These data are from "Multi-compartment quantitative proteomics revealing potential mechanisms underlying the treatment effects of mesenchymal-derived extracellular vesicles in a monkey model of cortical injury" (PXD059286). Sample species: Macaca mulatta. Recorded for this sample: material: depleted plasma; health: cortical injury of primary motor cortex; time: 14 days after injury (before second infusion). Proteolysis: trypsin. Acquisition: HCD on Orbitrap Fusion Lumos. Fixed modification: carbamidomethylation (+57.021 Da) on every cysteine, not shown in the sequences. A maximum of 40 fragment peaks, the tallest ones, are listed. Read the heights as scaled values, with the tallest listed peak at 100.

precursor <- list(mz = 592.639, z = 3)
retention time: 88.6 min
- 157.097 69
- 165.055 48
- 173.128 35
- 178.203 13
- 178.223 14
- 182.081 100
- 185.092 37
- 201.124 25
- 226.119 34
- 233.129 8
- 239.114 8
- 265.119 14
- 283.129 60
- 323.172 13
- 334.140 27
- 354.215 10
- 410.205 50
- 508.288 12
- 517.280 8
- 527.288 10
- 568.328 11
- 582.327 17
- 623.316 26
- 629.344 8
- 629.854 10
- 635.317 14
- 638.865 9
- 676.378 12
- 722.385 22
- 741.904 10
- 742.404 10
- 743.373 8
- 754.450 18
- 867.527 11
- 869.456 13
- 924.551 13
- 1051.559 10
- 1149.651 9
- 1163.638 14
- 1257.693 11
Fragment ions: 182.08 -> y1+, 157.10 -> a2+, 283.13 -> y2+, 410.21 -> b4+, 185.09 -> b2+, 173.13 -> int VT-CO, 226.12 -> int PQ, 201.12 -> int VT, 582.33 -> b11++, 1163.64 -> b11+, 265.12 -> y2-H2O+, 635.32 -> b6+, 323.17 -> int PPQ, 676.38 -> int PPQPQK, 354.22 -> int PQK, 629.85 -> b12-H2O++, 638.87 -> b12++
Candidate sequences:
1. SPPQPQKVTSLLGCTY, probability 0.90
Theoretical neutral mass: 1774.8924 Da
Explained intensity: 61%
Protein: Hemopexin (EGK_06541, G7NE15)
Stretches of unproven order: S1-P2, P3-Q4, P5-Q6, K7-L11, G13-C14
Likely co-fragmented peptide: VKGGEGTNYFVDFSVR/3 at m/z 592.30, with 508.29 -> y4+, 623.32 -> y5+, 722.39 -> y6+, 743.37 -> b8+, 869.46 -> y7+